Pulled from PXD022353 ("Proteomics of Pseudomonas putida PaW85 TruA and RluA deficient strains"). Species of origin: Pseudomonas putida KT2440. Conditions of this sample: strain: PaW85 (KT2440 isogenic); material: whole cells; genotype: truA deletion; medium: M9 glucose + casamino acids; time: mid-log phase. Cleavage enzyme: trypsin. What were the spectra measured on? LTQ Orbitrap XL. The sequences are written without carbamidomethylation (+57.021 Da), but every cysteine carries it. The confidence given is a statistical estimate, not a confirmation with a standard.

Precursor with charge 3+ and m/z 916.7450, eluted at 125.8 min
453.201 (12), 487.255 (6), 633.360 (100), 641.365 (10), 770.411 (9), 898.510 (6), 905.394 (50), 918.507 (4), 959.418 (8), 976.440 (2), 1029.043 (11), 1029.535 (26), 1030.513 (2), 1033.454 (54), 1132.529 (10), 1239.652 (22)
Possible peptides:
#1 NVGKMNAEDPDVGTGMVGAPACGDVMR (confidence 0.60)
Measured neutral mass: 2747.213 Da
Matched peaks: [(453.20, "y8++"), (905.39, "y8"), (959.42, "b9"), (976.44, "y9"), (1033.45, "y10"), (1132.53, "y11")]